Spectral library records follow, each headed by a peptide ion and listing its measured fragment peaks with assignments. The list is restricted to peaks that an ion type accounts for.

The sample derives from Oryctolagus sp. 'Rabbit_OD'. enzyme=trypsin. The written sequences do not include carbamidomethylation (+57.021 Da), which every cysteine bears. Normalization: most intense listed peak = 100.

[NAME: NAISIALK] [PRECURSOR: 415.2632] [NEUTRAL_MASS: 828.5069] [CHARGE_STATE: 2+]
129.103 [32] = y1-H2O
130.088 [18] = y1-NH3
147.114 [34] = y1
157.135 [15] = internal AI-CO
158.094 [100] = a2
173.130 [11] = internal IS-CO
185.130 [11] = internal AI
186.089 [49] = b2
201.125 [22] = internal IS
254.152 [8] = internal AIS-H2O
272.163 [6] = internal AIS
282.146 [7] = b3-NH3
299.173 [20] = b3
314.210 [18] = y3-NH3
331.237 [15] = y3
385.247 [8] = internal AISI
531.354 [67] = y5
644.439 [54] = y6
715.478 [12] = y7
Estimated confidence: 0.95